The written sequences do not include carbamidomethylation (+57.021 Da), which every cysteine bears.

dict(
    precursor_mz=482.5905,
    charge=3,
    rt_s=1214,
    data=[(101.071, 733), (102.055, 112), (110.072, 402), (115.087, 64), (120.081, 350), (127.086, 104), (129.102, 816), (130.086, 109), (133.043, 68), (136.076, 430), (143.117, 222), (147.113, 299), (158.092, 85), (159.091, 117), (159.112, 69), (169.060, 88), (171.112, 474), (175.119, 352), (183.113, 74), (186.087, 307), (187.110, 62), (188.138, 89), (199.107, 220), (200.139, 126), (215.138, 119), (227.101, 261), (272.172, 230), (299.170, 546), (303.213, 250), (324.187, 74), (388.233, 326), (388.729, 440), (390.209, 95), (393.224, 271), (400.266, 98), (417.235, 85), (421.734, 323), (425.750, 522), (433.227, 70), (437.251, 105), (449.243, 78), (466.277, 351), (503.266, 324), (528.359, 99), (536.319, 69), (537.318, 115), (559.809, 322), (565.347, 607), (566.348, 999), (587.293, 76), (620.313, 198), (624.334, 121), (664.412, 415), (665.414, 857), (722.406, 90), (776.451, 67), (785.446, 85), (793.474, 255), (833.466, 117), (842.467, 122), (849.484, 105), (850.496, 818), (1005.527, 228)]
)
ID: TPEIYGPCKKPR (0.99)
Mods: only the fixed ones
Elemental formula: C64H104N18O18S
Calculated mass: 1444.7497 Da
Precursor mass error: +0.0 ppm
Intensity explained: 25%
Cleavages seen: 9 of 11
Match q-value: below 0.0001
Protein's organism: Dreissena polymorpha
Peaks accounted for:
102.06,imm(E)
133.04,imm(C(cam))
136.08,imm(Y)
158.09,y1-NH3
171.11,a2
175.12,y1
199.11,b2
272.17,y2
393.22,y6^2+
400.27,y3
421.73,y7^2+
503.27,y8^2+
528.36,y4
559.81,y9^2+
624.33,y10^2+
785.45,y6
842.47,y7
1005.53,y8
Likely also present: LGQVVYRK [z=2] - y1 147.11, b3 299.17, y2 303.21, y3 466.28, y4 565.35, y5 664.41

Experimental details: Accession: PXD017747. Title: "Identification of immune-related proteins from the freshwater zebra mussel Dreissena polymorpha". The sample was sourced from Dreissena polymorpha. The peptides result from digestion with trypsin. Measurements were performed with Q Exactive HF as the instrument.